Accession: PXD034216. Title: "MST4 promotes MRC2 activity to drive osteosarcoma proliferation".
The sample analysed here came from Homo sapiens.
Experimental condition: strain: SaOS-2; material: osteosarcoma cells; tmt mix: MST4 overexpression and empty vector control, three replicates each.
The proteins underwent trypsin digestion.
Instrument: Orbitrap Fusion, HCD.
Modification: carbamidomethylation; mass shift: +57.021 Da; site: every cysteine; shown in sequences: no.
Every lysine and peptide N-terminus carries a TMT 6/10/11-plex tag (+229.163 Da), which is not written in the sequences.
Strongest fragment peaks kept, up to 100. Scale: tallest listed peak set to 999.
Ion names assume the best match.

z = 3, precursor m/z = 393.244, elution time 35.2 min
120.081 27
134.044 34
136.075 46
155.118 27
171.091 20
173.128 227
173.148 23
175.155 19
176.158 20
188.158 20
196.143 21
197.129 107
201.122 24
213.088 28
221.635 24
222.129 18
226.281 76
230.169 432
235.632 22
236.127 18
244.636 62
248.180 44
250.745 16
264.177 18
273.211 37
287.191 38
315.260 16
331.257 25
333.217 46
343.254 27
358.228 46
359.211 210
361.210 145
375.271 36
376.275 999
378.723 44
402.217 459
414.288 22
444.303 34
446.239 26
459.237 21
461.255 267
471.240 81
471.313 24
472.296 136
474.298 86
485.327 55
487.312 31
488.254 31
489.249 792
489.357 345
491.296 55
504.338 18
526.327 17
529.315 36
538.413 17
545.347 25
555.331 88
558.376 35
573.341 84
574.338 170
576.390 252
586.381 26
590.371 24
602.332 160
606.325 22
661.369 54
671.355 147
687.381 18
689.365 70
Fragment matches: y1 376.275; b3 489.249; b2 402.217; intact tag 230.169; y2 489.357; a3 461.255; y3 576.390; int SL-CO 173.128; a4 574.338; b4 602.332; b5-H2O 671.355; b3-H2O 471.240; b5 689.365; a5 661.369; b1 287.191; y3-H2O 558.376; int SL 201.122
Top hit: GDSLSLK
How sure: very likely, 95%
Chemical formula: C46[13C]8H94N10[15N]2O16; Monoisotopic mass: 1176.7120 Da; Protein match: Double-stranded RNA-specific adenosine deaminase (ADAR, P55265); Species: Homo sapiens